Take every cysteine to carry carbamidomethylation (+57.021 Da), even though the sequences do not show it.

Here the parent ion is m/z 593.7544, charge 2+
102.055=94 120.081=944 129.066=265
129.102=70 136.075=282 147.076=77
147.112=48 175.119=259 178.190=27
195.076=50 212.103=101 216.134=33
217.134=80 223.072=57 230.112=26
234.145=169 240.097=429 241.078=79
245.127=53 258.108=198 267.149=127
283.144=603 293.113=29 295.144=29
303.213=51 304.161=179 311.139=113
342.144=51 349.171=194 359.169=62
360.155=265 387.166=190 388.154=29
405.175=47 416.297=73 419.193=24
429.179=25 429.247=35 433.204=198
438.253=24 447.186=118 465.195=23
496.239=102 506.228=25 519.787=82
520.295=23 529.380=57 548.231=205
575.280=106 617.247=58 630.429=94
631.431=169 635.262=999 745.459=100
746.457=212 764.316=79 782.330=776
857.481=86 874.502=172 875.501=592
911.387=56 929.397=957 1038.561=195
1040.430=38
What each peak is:
175.119,y1 +R
304.161,y2 +E
433.204,y3 +E
548.231,y4 +D
635.262,y5 +S
782.330,y6 +F
929.397,y7 +F
258.108,b2 +EQ
405.175,b3 +F
617.247,y5-H2O
764.316,y6-H2O
911.387,y7-H2O
1040.430,y8-NH3
240.097,b2-H2O
241.078,b2-NH3
387.166,b3-H2O
102.055,a1
230.112,a2
267.149,internal-FF-CO
295.144,internal-FF
120.081,Imm-F
Candidate: EQFFSDEER, probability 99%
PTMs: none; Elemental formula: C51H71N13O20; Theoretical neutral mass: 1185.4938 Da; Measured neutral mass: 1185.494 Da; Residues the ladder does not order: E1-Q2

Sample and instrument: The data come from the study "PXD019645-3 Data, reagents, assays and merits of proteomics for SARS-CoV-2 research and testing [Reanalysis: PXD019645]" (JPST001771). Experimental condition: material: cells. The digest was prepared with trypsin. The experiment used Orbitrap Fusion Lumos as its mass spectrometer.